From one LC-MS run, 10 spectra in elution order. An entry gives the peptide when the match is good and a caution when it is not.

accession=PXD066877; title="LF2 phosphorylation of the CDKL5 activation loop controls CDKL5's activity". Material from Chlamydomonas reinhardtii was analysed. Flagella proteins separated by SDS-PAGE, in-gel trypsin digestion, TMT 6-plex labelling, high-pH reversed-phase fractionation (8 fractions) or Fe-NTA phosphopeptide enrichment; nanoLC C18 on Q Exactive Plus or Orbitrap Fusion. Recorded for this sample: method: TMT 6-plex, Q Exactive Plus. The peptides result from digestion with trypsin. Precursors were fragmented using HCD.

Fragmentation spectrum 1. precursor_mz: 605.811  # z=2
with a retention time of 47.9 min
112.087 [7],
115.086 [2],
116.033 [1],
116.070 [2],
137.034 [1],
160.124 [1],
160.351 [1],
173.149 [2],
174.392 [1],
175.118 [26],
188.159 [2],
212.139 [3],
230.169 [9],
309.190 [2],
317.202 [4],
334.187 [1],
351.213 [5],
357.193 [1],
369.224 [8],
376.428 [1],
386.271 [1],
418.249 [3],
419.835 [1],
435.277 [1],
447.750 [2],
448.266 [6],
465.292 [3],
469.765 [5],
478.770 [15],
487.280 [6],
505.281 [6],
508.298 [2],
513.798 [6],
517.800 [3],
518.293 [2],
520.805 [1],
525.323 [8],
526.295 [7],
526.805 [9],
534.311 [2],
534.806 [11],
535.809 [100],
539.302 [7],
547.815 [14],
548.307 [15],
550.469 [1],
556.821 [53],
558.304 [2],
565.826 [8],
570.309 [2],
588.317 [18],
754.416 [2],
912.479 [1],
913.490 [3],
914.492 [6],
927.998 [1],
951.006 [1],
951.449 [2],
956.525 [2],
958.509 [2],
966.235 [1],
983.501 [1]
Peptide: [TMT6plex]-STST[Phospho]PPRR (90%)
Formula: C44[13C]4H85N15[15N]O18P | Cleavages seen: 5 of 7 | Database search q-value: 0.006 | Organism: Chlamydomonas reinhardtii
Matched peaks: {"175.12": "y1", "525.32": "y4", "317.20": "b1", "418.25": "b2", "505.28": "b3", "508.30": "y4-NH3", "588.32": "b4-H3PO4", "469.77": "b7-H3PO4 2+", "556.82": "p-H3PO4 2+", "351.21": "int(PPR)", "112.09": "R-NH3 immonium", "230.17": "cleaved tag"}

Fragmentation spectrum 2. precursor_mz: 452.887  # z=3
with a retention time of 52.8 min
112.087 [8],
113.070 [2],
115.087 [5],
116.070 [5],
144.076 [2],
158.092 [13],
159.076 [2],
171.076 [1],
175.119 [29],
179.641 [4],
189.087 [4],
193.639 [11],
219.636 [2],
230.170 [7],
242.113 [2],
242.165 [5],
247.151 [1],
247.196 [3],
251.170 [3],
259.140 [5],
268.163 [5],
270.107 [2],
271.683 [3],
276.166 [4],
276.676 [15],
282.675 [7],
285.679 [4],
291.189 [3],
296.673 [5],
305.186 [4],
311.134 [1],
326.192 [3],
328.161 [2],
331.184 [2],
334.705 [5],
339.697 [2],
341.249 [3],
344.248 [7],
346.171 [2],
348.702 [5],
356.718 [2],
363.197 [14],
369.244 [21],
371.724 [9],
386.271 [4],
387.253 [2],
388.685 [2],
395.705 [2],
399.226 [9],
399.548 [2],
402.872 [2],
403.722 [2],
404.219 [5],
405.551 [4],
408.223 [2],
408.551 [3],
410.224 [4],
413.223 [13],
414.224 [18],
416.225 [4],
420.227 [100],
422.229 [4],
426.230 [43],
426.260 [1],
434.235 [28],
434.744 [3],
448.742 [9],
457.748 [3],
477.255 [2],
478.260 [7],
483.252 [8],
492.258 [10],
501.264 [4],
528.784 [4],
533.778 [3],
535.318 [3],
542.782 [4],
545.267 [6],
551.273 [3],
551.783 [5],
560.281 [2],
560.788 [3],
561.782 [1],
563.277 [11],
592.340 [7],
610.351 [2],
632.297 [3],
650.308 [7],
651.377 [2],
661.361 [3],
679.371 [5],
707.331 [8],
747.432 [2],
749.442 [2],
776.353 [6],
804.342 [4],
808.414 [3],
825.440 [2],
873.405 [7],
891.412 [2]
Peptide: [TMT6plex]-RPS[Phospho]GSEASTR (99%)
Formula: C48[13C]4H91N17[15N]O22P | Cleavages seen: 8 of 9 | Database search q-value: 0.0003 | Organism: Chlamydomonas reinhardtii
Matched peaks: {"175.12": "y1", "276.17": "y2", "363.20": "y3", "434.24": "y4", "563.28": "y5", "650.31": "y6", "386.27": "b1", "193.64": "b1 2+", "242.17": "b2 2+", "158.09": "y1-NH3", "259.14": "y2-NH3", "346.17": "y3-NH3", "416.23": "y4-H2O", "545.27": "y5-H2O", "632.30": "y6-H2O", "873.41": "y9-H3PO4", "276.68": "b3-H3PO4 2+", "305.19": "b4-H3PO4 2+", "348.70": "b5-H3PO4 2+", "388.69": "b5-H2O 2+", "825.44": "b6-H3PO4", "413.22": "b6-H3PO4 2+", "448.74": "b7-H3PO4 2+", "492.26": "b8-H3PO4 2+", "542.78": "b9-H3PO4 2+", "420.23": "p-H3PO4 3+", "159.08": "int(AS)", "171.08": "int(ST-H2O)", "189.09": "int(ST)", "112.09": "R-NH3 immonium", "230.17": "cleaved tag"}

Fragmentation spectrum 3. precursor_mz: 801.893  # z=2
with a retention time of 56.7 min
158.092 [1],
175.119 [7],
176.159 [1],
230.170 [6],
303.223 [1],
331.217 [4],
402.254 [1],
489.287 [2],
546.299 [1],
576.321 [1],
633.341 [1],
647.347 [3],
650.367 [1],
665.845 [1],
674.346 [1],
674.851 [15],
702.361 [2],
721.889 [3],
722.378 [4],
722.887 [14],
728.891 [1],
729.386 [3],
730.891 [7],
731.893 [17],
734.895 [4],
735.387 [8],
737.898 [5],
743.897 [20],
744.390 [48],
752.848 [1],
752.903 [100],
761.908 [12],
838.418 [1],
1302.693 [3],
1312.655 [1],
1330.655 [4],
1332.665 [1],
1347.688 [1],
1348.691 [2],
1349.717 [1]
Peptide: [TMT6plex]-TASSGS[Phospho]RTVSGGAR (95%)
Formula: C57[13C]4H109N21[15N]O26P | Cleavages seen: 8 of 13 | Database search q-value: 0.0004 | Organism: Chlamydomonas reinhardtii
Matched peaks: {"175.12": "y1", "546.30": "y6", "647.35": "y7", "331.22": "b1", "402.25": "b2", "489.29": "b3", "576.32": "b4", "633.34": "b5", "158.09": "y1-NH3", "702.36": "b6-H3PO4", "665.85": "b13-H3PO4 2+", "303.22": "a1", "752.90": "p-H3PO4 2+", "230.17": "cleaved tag"}

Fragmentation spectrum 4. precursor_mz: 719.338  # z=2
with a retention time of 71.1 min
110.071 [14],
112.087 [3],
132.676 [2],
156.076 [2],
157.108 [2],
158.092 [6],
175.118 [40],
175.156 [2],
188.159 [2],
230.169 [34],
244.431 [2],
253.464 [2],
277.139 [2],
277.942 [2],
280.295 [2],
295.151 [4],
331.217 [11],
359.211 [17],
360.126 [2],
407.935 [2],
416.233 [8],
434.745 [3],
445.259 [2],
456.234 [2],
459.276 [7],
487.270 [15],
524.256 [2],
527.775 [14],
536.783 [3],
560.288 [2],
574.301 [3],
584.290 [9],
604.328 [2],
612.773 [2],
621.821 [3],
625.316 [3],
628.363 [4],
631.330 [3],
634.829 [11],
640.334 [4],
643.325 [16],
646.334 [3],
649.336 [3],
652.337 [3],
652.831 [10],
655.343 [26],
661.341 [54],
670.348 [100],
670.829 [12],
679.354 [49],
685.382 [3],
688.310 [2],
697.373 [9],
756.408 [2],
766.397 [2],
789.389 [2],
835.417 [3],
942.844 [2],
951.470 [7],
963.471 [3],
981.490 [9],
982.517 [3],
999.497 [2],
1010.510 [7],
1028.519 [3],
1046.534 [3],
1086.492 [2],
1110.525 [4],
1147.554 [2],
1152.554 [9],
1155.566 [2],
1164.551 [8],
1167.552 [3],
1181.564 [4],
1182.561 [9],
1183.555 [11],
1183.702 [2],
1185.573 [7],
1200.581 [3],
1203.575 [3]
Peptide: [TMT6plex]-EGASS[Phospho]IGAGSHR (98%)
Formula: C52[13C]4H94N18[15N]O23P | Cleavages seen: 8 of 11 | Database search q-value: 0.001 | Organism: Chlamydomonas reinhardtii
Matched peaks: {"175.12": "y1", "456.23": "y4", "584.29": "y6", "697.37": "y7", "359.21": "b1", "416.23": "b2", "487.27": "b3", "574.30": "b4", "157.11": "y1-H2O", "158.09": "y1-NH3", "295.15": "y2-NH3", "766.40": "y8-H3PO4", "981.49": "y11-H3PO4", "643.33": "b5-H3PO4", "756.41": "b6-H3PO4", "1028.52": "b10-H3PO4", "331.22": "a1", "459.28": "a3", "670.35": "p-H3PO4 2+", "110.07": "H immonium", "112.09": "R-NH3 immonium", "230.17": "cleaved tag"}

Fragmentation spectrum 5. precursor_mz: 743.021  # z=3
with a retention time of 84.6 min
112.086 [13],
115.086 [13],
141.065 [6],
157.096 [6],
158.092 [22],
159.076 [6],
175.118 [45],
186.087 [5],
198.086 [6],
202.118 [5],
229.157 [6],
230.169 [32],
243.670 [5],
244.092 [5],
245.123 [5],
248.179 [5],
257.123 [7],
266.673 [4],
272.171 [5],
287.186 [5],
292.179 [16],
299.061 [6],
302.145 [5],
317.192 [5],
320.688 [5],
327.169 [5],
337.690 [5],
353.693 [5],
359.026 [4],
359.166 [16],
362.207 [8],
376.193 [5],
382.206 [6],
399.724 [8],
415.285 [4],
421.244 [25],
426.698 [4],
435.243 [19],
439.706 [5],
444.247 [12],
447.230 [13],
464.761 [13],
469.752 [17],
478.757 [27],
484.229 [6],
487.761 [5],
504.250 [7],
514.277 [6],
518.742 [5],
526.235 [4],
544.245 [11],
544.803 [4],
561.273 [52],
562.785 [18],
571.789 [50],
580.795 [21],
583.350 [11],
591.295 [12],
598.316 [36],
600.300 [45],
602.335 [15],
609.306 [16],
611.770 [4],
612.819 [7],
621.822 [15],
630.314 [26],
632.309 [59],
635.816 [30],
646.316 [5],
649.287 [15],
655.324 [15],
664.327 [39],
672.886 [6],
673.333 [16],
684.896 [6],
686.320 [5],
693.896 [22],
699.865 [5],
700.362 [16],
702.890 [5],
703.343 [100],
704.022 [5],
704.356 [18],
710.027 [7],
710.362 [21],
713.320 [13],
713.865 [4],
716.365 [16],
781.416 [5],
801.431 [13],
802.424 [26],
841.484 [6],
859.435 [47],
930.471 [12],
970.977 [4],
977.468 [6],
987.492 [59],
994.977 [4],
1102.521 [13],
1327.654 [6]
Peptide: [TMT6plex]-ARGS[Phospho]GTGASADGAGVAAGGAGGSR (98%)
Formula: C81[13C]4H145N31[15N]O36P | Cleavages seen: 14 of 23 | Organism: Chlamydomonas reinhardtii
Matched peaks: {"175.12": "y1", "376.19": "y4", "447.23": "y5", "504.25": "y6", "561.27": "y7", "632.31": "y8", "703.34": "y9", "859.44": "y11", "930.47": "y12", "987.49": "y13", "1102.52": "y14", "229.16": "b2 2+", "484.23": "b8 2+", "649.29": "b12 2+", "713.32": "b14 2+", "158.09": "y1-NH3", "245.12": "y2-NH3", "302.15": "y3-NH3", "359.17": "y4-NH3", "544.25": "y7-NH3", "686.32": "y9-NH3", "583.35": "b4-H3PO4", "292.18": "b4-H3PO4 2+", "320.69": "b5-H3PO4 2+", "399.72": "b7-H3PO4 2+", "439.71": "b7-H2O 2+", "435.24": "b8-H3PO4 2+", "478.76": "b9-H3PO4 2+", "518.74": "b9-H2O 2+", "514.28": "b10-H3PO4 2+", "571.79": "b11-H3PO4 2+", "611.77": "b11-H2O 2+", "600.30": "b12-H3PO4 2+", "635.82": "b13-H3PO4 2+", "1327.65": "b14-H3PO4", "664.33": "b14-H3PO4 2+", "713.87": "b15-H3PO4 2+", "710.36": "p-H3PO4 3+", "141.07": "int(GT-H2O)", "157.10": "int(GV)", "159.08": "int(GT)", "186.09": "int(GAG)", "244.09": "int(ADG)", "257.12": "int(AAGG)", "112.09": "R-NH3 immonium", "230.17": "cleaved tag"}

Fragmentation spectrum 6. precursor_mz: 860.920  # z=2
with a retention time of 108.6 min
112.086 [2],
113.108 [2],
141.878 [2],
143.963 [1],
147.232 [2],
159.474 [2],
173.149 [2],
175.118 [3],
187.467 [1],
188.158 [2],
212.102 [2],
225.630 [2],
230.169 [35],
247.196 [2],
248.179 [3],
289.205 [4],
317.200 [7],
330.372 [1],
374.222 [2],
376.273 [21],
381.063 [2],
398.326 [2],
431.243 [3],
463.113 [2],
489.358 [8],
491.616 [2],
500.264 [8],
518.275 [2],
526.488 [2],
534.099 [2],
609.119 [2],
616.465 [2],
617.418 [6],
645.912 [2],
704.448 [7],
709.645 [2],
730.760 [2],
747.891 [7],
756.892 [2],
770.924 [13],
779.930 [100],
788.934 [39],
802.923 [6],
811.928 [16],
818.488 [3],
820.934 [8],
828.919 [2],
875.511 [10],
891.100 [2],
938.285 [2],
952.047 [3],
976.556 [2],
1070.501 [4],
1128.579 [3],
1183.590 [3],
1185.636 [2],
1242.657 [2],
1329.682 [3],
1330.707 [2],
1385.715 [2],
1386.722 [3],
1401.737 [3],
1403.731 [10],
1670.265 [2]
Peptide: [TMT6plex]-SGGS[Phospho]M[Oxidation]TGNSGALK[TMT6plex] (80%); alternatively [TMT6plex]-SGGSM[Oxidation]T[Phospho]GNSGALK[TMT6plex] (15%)
Organism: Chlamydomonas reinhardtii
Matched peaks, taking the likeliest candidate: {"376.27": "y1", "489.36": "y2", "617.42": "y4", "704.45": "y5", "818.49": "y6", "875.51": "y7", "976.56": "y8", "317.20": "b1", "374.22": "b2", "431.24": "b3", "500.26": "b4-H3PO4", "289.21": "a1", "811.93": "p-H3PO4 2+", "828.92": "p-CH4SO 2+", "230.17": "cleaved tag"}

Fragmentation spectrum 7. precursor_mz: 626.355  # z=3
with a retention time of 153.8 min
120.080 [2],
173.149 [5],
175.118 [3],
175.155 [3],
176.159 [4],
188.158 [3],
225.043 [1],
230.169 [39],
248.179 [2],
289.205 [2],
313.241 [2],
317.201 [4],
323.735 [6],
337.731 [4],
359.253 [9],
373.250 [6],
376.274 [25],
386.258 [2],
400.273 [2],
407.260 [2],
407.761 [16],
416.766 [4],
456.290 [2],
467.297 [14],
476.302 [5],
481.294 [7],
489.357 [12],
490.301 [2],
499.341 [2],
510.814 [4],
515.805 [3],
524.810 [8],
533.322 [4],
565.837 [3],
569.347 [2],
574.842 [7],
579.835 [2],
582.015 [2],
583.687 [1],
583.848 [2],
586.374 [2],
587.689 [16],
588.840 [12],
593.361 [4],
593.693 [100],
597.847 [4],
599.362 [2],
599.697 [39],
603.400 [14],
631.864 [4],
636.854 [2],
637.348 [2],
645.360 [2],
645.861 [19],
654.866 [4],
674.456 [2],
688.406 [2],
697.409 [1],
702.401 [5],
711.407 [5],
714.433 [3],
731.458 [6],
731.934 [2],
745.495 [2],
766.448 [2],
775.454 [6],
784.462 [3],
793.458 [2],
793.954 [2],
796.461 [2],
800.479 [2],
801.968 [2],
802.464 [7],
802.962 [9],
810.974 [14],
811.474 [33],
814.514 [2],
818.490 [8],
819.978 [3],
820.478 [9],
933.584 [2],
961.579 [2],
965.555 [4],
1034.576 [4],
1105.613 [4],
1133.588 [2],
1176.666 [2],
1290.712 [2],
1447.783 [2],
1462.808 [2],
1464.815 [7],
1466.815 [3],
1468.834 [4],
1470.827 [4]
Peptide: [TMT6plex]-SK[TMT6plex]AS[Phospho]FSQNLK[TMT6plex] (99%)
Formula: C72[13C]12H141N17[15N]3O25P | Cleavages seen: 9 of 9 | Organism: Chlamydomonas reinhardtii
Matched peaks: {"376.27": "y1", "489.36": "y2", "603.40": "y3", "731.46": "y4", "818.49": "y5", "965.56": "y6", "317.20": "b1", "674.46": "b2", "337.73": "b2 2+", "745.50": "b3", "373.25": "b3 2+", "586.37": "y3-NH3", "714.43": "y4-NH3", "800.48": "y5-H2O", "1034.58": "y7-H3PO4", "1105.61": "y8-H3PO4", "731.93": "y9-H3PO4 2+", "814.51": "b4-H3PO4", "407.76": "b4-H3PO4 2+", "961.58": "b5-H3PO4", "481.29": "b5-H3PO4 2+", "524.81": "b6-H3PO4 2+", "1176.67": "b7-H3PO4", "588.84": "b7-H3PO4 2+", "1290.71": "b8-H3PO4", "645.86": "b8-H3PO4 2+", "702.40": "b9-H3PO4 2+", "289.21": "a1", "593.69": "p-H3PO4 3+", "120.08": "F immonium", "230.17": "cleaved tag"}

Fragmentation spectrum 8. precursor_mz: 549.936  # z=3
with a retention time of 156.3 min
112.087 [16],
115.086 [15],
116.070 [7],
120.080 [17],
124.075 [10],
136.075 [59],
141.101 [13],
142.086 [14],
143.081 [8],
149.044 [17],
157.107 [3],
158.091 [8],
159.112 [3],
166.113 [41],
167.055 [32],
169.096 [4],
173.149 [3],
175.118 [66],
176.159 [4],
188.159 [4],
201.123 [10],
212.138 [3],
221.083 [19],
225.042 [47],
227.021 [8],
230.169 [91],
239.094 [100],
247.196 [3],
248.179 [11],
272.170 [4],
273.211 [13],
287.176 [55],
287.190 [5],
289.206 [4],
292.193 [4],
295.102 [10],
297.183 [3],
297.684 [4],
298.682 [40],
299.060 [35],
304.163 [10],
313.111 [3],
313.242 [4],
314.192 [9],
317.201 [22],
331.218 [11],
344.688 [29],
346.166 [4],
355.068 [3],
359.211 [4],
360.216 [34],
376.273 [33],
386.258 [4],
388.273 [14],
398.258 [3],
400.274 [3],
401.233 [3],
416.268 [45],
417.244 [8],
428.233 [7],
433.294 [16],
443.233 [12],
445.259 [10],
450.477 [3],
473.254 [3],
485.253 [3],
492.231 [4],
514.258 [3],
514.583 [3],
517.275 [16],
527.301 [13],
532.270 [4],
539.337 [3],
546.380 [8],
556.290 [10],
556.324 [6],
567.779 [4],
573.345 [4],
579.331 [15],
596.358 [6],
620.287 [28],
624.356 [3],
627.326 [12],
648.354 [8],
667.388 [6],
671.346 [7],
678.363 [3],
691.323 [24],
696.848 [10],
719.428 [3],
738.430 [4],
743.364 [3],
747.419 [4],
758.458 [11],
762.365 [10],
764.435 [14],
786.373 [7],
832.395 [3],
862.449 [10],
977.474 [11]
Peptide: [TMT6plex]-SVYS[Phospho]VDDLERR (99%)
Formula: C64[13C]4H112N18[15N]O26P | Cleavages seen: 7 of 10 | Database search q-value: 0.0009 | Organism: Chlamydomonas reinhardtii
Matched peaks: {"175.12": "y1", "331.22": "y2", "166.11": "y2 2+", "573.35": "y4", "287.18": "y4 2+", "344.69": "y5 2+", "317.20": "b1", "416.27": "b2", "579.33": "b3", "157.11": "y1-H2O", "158.09": "y1-NH3", "314.19": "y2-NH3", "443.23": "y3-NH3", "671.35": "y5-NH3", "786.37": "y6-NH3", "567.78": "y9-H3PO4 2+", "398.26": "b2-H2O", "648.35": "b4-H3PO4", "747.42": "b5-H3PO4", "862.45": "b6-H3PO4", "977.47": "b7-H3PO4", "289.21": "a1", "388.27": "a2", "517.28": "p-H3PO4 3+", "514.26": "int(DLER)", "112.09": "R-NH3 immonium", "136.08": "Y immonium", "230.17": "cleaved tag"}

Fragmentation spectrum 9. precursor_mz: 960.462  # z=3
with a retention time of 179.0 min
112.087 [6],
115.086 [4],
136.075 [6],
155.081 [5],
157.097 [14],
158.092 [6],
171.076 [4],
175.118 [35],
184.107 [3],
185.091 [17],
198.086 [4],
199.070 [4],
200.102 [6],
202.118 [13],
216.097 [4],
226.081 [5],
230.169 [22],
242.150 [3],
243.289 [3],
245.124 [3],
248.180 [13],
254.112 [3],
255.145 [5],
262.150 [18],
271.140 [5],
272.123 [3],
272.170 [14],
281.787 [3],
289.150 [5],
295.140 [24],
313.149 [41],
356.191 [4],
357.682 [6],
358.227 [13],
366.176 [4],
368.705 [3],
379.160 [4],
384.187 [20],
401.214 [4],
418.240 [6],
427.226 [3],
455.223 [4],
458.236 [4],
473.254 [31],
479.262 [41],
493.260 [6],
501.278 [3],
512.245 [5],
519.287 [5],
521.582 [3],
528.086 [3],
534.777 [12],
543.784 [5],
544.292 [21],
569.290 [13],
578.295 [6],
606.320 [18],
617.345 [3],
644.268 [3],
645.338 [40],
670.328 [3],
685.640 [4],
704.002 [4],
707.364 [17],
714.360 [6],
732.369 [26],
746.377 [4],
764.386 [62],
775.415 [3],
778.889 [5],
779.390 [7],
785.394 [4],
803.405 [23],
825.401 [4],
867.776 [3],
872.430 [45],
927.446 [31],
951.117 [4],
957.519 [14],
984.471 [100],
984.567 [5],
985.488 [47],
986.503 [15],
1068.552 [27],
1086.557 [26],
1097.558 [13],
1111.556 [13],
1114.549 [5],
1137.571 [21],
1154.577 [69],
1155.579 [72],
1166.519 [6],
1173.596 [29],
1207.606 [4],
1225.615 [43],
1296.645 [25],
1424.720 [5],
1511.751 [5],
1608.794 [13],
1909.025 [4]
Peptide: [TMT6plex]-QDATSAS[Phospho]LTSPSQAAGLGYGTSTGVSR (98%)
Formula: C113[13C]4H193N33[15N]O48P | Cleavages seen: 22 of 26 | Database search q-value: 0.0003 | Organism: Chlamydomonas reinhardtii
Matched peaks: {"175.12": "y1", "262.15": "y2", "418.24": "y4", "519.29": "y5", "606.32": "y6", "707.36": "y7", "764.39": "y8", "927.45": "y9", "984.47": "y10", "1097.56": "y11", "1154.58": "y12", "1225.62": "y13", "1296.65": "y14", "1424.72": "y15", "1511.75": "y16", "1608.79": "y17", "358.23": "b1", "473.25": "b2", "544.29": "b3", "645.34": "b4", "732.37": "b5", "803.41": "b6", "158.09": "y1-NH3", "245.12": "y2-NH3", "401.21": "y4-NH3", "501.28": "y5-H2O", "746.38": "y8-H2O", "455.22": "y9-H2O 2+", "1207.61": "y13-H2O", "714.36": "b5-H2O", "785.39": "b6-H2O", "872.43": "b7-H3PO4", "1086.56": "b9-H3PO4", "1166.52": "b9-H2O", "1173.60": "b10-H3PO4", "617.35": "a4", "775.42": "a6", "157.10": "int(GV)", "185.09": "int(SP)", "198.09": "int(SQ-H2O)", "200.10": "int(QA)", "216.10": "int(SQ)", "242.15": "int(AGL)", "254.11": "int(SPS-H2O)", "271.14": "int(QAA)", "272.12": "int(SPS)", "295.14": "int(PSQ-H2O)", "313.15": "int(PSQ)", "379.16": "int(GYGT)", "384.19": "int(PSQA)", "512.25": "int(PSQAAG)", "112.09": "R-NH3 immonium", "136.08": "Y immonium", "230.17": "cleaved tag", "1155.58": "y12 iso1"}

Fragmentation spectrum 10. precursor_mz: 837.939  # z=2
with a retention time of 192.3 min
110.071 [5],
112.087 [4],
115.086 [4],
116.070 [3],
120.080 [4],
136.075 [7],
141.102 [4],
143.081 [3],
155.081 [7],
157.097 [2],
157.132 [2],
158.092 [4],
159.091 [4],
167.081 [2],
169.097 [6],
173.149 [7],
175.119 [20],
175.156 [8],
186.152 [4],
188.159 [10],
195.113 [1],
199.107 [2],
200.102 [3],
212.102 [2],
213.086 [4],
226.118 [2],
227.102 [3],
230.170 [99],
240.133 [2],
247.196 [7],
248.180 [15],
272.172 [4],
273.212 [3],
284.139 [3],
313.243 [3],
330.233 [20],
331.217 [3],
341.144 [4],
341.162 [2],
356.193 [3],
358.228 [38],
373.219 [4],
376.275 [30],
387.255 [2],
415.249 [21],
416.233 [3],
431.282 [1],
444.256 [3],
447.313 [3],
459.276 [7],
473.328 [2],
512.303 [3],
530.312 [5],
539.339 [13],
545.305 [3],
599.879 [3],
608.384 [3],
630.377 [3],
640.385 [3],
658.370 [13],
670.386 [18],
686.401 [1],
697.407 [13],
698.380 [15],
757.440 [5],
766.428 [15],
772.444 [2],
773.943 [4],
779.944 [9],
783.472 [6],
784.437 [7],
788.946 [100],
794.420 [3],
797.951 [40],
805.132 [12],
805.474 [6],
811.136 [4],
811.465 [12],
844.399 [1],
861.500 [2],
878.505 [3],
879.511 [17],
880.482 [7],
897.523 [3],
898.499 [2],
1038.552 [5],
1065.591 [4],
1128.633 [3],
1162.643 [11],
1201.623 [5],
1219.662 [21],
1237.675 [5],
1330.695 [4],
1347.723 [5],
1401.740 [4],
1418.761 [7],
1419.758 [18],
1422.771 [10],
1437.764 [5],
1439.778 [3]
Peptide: [TMT6plex]-QGPWLS[Phospho]GTYK[TMT6plex] (99%)
Formula: C69[13C]8H118N15[15N]2O22P | Cleavages seen: 9 of 9 | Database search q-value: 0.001 | Organism: Chlamydomonas reinhardtii
Matched peaks: {"376.28": "y1", "539.34": "y2", "640.39": "y3", "697.41": "y4", "358.23": "b1", "415.25": "b2", "512.30": "b3", "698.38": "b4", "811.47": "b5", "766.43": "y5-H3PO4", "879.51": "y6-H3PO4", "1065.59": "y7-H3PO4", "1162.64": "y8-H3PO4", "1219.66": "y9-H3PO4", "880.48": "b6-H3PO4", "1038.55": "b8-H3PO4", "1201.62": "b9-H3PO4", "330.23": "a1", "387.26": "a2", "670.39": "a4", "783.47": "a5", "788.95": "p-H3PO4 2+", "155.08": "int(GP)", "284.14": "int(PW)", "341.16": "int(GPW)", "136.08": "Y immonium", "159.09": "W immonium", "230.17": "cleaved tag"}